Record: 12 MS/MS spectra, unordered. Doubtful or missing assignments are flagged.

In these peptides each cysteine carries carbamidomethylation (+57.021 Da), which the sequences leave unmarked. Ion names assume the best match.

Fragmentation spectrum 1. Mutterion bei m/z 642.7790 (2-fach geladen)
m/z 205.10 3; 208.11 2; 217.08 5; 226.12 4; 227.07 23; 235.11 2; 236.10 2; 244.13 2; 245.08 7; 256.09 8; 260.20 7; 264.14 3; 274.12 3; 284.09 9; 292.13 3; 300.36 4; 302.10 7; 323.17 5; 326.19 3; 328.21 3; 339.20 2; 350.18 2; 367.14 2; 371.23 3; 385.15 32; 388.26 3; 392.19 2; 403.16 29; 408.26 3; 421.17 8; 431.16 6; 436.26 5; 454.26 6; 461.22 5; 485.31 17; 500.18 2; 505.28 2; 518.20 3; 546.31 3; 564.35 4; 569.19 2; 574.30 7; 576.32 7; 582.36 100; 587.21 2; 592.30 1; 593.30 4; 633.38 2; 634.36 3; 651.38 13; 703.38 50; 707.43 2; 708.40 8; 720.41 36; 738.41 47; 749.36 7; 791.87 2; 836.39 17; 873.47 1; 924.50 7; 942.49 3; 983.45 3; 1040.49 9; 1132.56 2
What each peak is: no assignments
Peptide call: none found

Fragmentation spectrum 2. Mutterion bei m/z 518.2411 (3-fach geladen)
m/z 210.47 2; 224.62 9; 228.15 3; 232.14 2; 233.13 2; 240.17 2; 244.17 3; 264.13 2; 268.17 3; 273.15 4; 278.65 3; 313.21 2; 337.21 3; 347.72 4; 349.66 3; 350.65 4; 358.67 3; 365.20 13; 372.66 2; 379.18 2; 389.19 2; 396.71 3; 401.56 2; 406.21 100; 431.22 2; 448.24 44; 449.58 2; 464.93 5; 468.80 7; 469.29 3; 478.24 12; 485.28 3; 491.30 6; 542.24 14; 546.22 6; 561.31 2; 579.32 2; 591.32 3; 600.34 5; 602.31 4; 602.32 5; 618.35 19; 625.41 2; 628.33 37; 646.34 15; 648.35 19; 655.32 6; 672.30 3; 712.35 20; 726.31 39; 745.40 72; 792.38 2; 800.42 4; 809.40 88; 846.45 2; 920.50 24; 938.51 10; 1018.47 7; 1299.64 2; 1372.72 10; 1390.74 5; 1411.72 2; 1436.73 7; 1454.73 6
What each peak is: no assignments
Peptide call: no confident match

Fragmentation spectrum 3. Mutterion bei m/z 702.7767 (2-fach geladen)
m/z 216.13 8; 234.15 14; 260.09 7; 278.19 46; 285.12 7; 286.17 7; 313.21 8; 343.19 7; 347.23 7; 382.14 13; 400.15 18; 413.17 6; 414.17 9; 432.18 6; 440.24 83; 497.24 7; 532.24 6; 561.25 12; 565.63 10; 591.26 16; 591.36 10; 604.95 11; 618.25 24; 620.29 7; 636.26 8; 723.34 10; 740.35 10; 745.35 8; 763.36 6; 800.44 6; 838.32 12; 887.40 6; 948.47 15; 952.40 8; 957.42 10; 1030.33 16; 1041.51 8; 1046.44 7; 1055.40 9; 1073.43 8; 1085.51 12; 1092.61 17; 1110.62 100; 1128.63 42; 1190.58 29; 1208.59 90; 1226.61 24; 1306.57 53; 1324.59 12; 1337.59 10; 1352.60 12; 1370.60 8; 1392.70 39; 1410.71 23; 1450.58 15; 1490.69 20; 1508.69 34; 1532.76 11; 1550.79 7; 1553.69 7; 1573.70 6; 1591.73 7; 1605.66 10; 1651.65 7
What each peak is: no assignments
Peptide call: not identified

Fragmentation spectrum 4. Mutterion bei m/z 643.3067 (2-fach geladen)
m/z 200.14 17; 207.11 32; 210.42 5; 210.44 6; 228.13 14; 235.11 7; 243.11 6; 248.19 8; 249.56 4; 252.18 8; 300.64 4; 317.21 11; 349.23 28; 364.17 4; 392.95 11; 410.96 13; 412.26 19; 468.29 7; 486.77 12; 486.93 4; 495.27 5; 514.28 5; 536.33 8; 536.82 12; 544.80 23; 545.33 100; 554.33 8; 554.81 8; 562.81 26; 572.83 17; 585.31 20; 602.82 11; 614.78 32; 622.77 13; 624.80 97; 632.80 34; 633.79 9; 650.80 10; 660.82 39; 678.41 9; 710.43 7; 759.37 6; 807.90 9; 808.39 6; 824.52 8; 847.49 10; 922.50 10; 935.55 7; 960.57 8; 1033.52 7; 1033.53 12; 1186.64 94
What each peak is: no assignments
Peptide call: none found

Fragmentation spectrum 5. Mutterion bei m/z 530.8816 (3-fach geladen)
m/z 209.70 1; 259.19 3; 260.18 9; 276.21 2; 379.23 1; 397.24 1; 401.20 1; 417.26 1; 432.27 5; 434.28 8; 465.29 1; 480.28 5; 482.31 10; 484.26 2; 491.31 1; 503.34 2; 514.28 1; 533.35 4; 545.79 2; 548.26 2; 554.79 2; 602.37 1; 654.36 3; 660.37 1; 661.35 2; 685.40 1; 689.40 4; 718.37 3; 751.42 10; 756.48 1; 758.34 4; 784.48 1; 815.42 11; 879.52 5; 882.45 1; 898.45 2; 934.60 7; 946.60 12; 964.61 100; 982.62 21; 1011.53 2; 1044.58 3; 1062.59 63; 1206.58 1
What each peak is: no assignments
Peptide call: no reliable match

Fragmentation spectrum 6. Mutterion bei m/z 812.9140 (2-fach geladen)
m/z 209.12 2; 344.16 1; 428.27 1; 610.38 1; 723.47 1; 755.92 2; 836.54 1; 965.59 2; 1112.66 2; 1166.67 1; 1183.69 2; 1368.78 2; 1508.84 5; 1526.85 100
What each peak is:
mz,ion
428.27,y3
610.38,y5-H3PO4
723.47,y6-H3PO4
Peptide call: MHPHLSTLS(ph)LPRR
Conf.: 75%
Lower-ranked matches: none

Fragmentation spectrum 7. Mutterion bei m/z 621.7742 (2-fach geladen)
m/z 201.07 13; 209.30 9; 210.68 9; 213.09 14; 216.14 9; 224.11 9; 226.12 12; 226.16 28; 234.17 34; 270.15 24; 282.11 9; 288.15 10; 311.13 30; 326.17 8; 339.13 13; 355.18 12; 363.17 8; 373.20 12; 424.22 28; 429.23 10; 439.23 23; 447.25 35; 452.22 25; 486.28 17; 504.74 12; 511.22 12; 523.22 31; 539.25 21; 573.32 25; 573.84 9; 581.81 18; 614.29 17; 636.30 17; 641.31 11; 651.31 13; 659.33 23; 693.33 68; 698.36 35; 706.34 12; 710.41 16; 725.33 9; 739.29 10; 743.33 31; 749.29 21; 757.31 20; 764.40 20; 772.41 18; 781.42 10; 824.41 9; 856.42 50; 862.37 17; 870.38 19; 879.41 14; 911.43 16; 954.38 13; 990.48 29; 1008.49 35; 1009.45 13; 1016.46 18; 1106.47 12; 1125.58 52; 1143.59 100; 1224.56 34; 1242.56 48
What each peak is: no assignments
Peptide call: none found

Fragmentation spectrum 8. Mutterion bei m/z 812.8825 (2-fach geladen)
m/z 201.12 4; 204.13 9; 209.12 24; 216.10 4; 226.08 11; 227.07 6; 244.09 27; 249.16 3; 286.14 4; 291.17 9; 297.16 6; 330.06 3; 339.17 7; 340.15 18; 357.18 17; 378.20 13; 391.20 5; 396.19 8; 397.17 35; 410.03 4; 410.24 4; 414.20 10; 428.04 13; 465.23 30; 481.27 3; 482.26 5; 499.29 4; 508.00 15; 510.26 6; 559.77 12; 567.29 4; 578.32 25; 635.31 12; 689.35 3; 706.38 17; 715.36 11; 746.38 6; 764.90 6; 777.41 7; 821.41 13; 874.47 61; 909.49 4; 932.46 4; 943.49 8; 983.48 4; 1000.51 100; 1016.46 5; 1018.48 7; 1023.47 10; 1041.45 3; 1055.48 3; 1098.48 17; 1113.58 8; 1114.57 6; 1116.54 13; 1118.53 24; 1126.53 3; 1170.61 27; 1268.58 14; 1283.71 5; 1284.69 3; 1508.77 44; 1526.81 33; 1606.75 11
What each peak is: no assignments
Peptide call: unknown

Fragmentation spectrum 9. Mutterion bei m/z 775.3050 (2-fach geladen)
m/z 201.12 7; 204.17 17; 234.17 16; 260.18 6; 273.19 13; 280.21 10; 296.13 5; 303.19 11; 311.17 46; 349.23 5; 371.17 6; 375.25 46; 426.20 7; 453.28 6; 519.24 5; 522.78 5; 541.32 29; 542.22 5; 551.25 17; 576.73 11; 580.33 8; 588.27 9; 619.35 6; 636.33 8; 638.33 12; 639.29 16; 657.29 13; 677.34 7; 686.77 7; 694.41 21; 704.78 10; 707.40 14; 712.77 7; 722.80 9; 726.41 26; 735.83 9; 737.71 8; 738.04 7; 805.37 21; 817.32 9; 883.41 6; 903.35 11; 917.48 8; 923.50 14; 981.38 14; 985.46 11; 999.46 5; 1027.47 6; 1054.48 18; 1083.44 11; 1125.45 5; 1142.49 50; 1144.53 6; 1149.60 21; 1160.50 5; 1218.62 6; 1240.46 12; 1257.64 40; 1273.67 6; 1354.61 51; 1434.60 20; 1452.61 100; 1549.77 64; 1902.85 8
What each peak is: no assignments
Peptide call: none found

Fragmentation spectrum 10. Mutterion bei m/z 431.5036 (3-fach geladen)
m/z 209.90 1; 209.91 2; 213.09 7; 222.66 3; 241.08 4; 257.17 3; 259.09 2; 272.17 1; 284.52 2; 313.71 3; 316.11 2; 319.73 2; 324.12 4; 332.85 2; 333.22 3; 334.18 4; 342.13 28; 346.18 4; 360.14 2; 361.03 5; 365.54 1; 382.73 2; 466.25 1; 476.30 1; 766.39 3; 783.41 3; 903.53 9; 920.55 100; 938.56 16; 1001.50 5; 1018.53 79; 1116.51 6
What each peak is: no assignments
Peptide call: none found

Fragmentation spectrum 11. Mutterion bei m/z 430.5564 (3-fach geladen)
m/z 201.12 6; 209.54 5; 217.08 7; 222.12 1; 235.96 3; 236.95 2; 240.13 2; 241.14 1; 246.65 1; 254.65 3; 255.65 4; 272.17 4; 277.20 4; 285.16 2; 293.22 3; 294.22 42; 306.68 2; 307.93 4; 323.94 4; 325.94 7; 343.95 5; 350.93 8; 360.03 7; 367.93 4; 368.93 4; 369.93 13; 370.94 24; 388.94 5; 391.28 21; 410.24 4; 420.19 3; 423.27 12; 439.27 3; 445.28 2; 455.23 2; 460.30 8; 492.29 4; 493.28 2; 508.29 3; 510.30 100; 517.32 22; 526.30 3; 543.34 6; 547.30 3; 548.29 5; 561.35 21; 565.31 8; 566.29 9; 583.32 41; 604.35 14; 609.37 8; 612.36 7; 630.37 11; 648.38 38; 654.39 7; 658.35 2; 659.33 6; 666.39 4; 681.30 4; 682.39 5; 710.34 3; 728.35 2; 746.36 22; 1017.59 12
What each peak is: no assignments
Peptide call: unassigned

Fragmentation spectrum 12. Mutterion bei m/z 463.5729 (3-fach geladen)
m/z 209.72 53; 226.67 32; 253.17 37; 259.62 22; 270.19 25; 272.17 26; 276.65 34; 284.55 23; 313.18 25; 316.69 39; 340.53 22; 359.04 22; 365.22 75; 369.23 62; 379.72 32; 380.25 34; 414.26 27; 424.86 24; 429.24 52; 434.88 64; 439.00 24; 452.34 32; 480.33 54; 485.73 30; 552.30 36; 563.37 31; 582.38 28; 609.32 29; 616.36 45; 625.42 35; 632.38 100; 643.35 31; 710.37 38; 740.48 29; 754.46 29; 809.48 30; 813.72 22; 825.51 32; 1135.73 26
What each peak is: no assignments
Peptide call: unknown

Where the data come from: Sample source (organism): Homo sapiens. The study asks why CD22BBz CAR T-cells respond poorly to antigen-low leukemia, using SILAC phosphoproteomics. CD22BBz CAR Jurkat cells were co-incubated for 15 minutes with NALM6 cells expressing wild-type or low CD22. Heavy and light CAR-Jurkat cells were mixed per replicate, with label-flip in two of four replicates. SDS/TCEP lysis, SP3 digestion with Lys-C/trypsin, TiO2 then Fe-NTA phosphopeptide enrichment, high-pH C18 fractionation into 12 concatenated fractions; SILAC (light/medium/heavy) analysed on Q Exactive HF-X. Proteolysis was carried out with trypsin. Note that the instrument was Q Exactive HF-X. Note that fragments of known charge are reported as if singly charged.